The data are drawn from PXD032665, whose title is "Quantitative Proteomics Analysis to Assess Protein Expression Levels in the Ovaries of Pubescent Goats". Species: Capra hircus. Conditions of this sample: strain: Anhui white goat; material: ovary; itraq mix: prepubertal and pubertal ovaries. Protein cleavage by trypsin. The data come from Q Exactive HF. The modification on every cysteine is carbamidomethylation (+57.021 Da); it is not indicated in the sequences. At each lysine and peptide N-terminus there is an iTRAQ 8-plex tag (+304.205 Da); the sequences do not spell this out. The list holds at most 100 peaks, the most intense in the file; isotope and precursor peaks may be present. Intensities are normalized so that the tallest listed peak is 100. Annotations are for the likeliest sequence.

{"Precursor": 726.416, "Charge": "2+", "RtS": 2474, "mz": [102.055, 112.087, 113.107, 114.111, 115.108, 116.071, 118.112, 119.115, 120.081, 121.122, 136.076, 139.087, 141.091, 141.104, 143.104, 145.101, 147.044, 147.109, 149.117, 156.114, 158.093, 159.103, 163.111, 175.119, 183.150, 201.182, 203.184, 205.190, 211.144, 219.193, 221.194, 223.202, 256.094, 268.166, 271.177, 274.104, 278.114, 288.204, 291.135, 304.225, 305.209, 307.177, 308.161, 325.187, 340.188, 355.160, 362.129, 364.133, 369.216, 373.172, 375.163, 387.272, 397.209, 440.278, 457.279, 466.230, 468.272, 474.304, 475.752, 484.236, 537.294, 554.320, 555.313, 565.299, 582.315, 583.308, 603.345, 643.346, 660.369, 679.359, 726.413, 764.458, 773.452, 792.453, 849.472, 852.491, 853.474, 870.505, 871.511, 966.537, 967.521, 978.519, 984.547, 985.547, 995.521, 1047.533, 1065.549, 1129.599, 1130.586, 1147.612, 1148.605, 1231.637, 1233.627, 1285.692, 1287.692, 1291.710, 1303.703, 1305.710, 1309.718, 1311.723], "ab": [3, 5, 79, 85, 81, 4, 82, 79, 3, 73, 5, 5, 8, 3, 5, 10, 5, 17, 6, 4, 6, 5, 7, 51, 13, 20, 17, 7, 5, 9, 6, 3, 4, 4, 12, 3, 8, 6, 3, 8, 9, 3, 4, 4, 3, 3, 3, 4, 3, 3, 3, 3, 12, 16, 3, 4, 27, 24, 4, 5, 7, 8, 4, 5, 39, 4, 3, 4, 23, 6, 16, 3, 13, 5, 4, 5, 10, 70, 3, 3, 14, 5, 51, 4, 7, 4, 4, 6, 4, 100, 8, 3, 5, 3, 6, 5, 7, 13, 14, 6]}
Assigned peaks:
mz,ion
175.119,y1+ +R
288.204,y2+ +L
387.272,y3+ +V
474.304,y4+ +S
603.345,y5+ +E
660.369,y6+ +G
773.452,y7+ +I
870.505,y8+ +P
984.547,y9+ +N
468.272,b1+ +Y
582.315,b2+ +N
792.453,b4+ +PI
849.472,b5+ +G
978.519,b6+ +E
1065.549,b7+ +S
158.093,y1-NH3+
271.177,y2-NH3+
457.279,y4-NH3+
643.346,y6-NH3+
852.491,y8-H2O+
853.474,y8-NH3+
966.537,y9-H2O+
967.521,y9-NH3+
565.299,b2-NH3+
1047.533,b7-H2O+
440.278,a1+
554.320,a2+
764.458,a4+
726.413,precursor++
183.150,internal-PI-CO
211.144,internal-PI
256.094,internal-GES-H2O
268.166,internal-PIG
274.104,internal-GES
325.187,internal-NPI
373.172,internal-GESV
397.209,internal-PIGE
583.308,internal-PIGESV
102.055,Imm-E
112.087,Imm-R-NH3
136.076,Imm-Y
113.107,reporter
114.111,reporter
115.108,reporter
118.112,reporter
119.115,reporter
121.122,reporter
871.511,y8+ 13C
985.547,y9+ 13C
Call: YNPIGESVLR
How sure: high, 90%
Modifications: only the fixed ones
Calculated monoisotopic mass: 1450.8087 Da
Explained intensity: 70%
Cleavages seen: 9 of 9
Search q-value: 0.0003
Source protein: AMP deaminase 2 (AMPD2, A0A8C2RHQ9)
Location: 549-558
Observed mass: 1450.817 Da
Order taken from the database: none